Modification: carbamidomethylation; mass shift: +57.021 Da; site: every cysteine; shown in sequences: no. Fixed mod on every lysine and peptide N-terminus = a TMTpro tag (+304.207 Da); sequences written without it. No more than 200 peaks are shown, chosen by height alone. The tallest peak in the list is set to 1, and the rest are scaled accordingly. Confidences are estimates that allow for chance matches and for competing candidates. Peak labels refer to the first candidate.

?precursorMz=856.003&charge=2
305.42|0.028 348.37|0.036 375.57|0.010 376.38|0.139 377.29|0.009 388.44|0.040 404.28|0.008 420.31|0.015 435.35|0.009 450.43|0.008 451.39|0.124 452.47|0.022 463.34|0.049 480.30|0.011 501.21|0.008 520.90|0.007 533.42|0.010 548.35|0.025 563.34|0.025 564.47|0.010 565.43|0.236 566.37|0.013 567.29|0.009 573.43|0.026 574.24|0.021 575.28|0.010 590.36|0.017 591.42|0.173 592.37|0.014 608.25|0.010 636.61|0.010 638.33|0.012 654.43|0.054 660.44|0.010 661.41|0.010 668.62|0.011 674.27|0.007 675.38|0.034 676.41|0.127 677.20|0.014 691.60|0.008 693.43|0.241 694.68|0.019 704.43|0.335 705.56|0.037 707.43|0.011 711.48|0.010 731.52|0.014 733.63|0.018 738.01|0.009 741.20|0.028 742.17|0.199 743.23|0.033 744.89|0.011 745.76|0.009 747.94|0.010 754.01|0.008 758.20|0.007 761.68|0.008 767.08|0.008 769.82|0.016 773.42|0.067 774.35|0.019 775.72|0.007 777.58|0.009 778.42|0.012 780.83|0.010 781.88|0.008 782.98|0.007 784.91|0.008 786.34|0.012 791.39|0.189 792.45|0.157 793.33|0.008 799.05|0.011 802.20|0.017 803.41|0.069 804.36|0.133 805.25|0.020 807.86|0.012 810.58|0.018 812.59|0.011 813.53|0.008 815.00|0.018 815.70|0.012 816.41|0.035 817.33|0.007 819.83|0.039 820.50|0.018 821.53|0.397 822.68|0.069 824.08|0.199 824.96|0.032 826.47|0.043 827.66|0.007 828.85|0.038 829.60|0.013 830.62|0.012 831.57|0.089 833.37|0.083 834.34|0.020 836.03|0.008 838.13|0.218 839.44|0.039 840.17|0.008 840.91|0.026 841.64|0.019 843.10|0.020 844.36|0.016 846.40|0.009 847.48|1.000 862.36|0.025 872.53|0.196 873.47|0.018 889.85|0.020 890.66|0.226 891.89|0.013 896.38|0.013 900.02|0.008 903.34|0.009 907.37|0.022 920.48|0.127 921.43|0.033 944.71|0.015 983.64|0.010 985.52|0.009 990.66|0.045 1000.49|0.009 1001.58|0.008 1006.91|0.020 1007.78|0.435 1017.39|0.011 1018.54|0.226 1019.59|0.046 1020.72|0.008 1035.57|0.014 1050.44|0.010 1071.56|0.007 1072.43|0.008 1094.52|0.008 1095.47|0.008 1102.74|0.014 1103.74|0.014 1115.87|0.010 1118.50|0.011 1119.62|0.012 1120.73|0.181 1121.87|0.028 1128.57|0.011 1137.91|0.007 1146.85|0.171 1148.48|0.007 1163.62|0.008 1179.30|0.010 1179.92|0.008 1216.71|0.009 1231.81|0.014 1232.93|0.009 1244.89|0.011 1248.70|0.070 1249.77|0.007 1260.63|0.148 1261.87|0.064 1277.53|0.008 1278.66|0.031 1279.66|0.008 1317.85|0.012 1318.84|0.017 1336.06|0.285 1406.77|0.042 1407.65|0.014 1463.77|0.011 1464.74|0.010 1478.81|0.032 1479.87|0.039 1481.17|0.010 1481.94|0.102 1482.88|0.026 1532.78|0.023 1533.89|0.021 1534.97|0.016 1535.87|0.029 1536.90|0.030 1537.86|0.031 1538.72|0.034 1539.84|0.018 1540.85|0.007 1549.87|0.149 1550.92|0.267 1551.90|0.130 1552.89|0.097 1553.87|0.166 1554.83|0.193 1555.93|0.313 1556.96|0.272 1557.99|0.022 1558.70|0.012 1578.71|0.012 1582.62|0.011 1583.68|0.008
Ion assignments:
451.39: y1 +K
565.43: y2 +N
693.43: y3 +Q
821.53: y4 +Q
920.48: y5 +V
1007.78: y6 +S
1120.73: y7 +L
1248.70: y8 +Q
1336.06: y9 +S
376.38: b1 +A
463.34: b2 +S
591.42: b3 +Q
704.43: b4 +L
791.39: b5 +S
890.66: b6 +V
1018.54: b7 +Q
1146.85: b8 +Q
1260.63: b9 +N
548.35: y2-NH3
675.38: y3-H2O
573.43: b3-H2O
773.42: b5-H2O
872.53: b6-H2O
348.37: a1
563.34: a3
676.41: a4 or y3-NH3
847.48: precursor-H2O++
377.29: b1 iso1
452.47: y1 iso1
566.37: y2 iso1
592.37: b3 iso1
705.56: b4 iso1
774.35: b5-H2O iso1
822.68: y4 iso1
873.47: b6-H2O iso1
921.43: y5 iso1
1019.59: b7 iso1
1121.87: y7 iso1
1249.77: y8 iso1
Interpretation: ASQLSVQQNK
Assignment confidence: confident, 99%
Theoretical neutral mass: 1709.9921 Da
Intensity explained: 52%
Bonds covered: 9 of 9
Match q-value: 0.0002
Measured neutral mass: 1709.991 Da
Order not fixed by the main ion series: none

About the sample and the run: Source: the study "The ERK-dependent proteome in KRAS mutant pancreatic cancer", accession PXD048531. The sample comes from Homo sapiens. Recorded for this sample: material: cultured cells; health: pancreatic ductal adenocarcinoma (KRAS mutant); extract: total peptides (global proteome); multiplexed conditions: SCH772984 1 uM vs vehicle (DMSO), 1 h and 24 h; fraction: 8. The digestion used trypsin. Peptides were fragmented with CID and the spectra were recorded on Orbitrap Fusion Lumos. Fragment masses are of low resolution, good to about 0.5 m/z.